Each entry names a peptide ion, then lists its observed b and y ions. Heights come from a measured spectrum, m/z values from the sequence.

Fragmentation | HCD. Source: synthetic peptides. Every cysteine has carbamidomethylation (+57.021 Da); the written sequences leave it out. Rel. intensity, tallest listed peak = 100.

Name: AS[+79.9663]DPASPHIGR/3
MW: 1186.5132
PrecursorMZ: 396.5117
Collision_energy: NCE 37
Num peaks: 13
175.119 27 y1
232.140 29 y2
241.645 47 y4^2+
290.172 47 y5^2+
333.688 16 y6^2+
345.224 50 y3
369.206 5 y7^2+
417.733 10 y8^2+
482.283 35 y4
579.336 100 y5
666.368 63 y6
737.405 60 y7
834.458 11 y8

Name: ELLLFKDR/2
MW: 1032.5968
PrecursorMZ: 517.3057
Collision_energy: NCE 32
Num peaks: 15
175.119 31 y1
243.134 59 b2
283.158 5 y4^2+
290.146 9 y2
339.700 16 y5^2+
356.218 22 b3
396.242 39 y6^2+
418.241 27 y3
452.784 10 y7^2+
469.302 2 b4
565.309 100 y4
678.393 82 y5
791.477 50 y6
859.492 4 b7
904.561 1 y7

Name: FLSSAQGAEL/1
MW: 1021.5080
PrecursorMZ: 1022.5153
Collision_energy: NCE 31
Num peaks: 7
261.160 100 b2
348.192 57 b3
506.261 65 b5
517.262 96 y5
588.299 29 y6
634.320 52 b6
691.341 39 b7

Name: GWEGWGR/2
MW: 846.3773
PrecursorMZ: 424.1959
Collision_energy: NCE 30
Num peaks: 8
175.119 12 y1
232.140 13 y2
244.108 44 b2
373.151 1 b3
418.220 6 y3
430.172 2 b4
475.241 65 y4
604.284 100 y5